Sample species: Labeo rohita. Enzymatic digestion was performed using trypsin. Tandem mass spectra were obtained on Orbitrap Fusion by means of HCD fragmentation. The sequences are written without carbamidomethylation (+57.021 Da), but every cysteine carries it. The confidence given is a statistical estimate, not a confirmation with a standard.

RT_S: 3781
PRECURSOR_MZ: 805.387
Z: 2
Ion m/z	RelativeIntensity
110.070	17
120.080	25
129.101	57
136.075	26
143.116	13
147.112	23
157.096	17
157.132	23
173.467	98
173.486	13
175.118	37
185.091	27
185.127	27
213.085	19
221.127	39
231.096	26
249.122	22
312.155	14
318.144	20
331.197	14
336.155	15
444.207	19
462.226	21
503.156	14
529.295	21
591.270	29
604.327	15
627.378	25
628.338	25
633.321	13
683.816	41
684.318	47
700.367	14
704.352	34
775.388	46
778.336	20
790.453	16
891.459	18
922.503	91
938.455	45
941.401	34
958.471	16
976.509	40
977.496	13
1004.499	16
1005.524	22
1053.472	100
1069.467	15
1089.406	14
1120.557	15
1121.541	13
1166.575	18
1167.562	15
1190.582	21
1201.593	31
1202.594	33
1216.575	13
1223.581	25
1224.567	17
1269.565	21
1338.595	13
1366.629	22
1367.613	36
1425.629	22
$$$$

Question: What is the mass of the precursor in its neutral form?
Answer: It comes to 1608.759 Da, via (m/z − 1.00728) × 2.

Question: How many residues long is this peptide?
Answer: Residue count: 15.

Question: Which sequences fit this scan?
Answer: LASN[+0.9840]GIDYAIEGETR
Match confidence: secure, 98%
Close rivals: none

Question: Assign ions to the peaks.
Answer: 1053.472 = y9; 775.388 = y7; 938.455 = y8; 175.118 = y1; 704.352 = y6; 591.270 = y5; 185.127 = b2; 136.075 = immonium Y; 1223.581 = y11; 157.132 = a2; 1425.629 = y13; 462.226 = y4; 444.207 = b5; 1166.575 = y10; 1338.595 = y12

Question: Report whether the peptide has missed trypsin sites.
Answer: No site was missed.

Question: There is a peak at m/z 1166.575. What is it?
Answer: mz=1166.575; ion=y10; description=the last 10 residues (IDYAIEGETR), charge 1+

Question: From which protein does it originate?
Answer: Plastin-1 (ROHU_014347, A0A498NV44), residues 381 to 395 (shared; other genes: 1).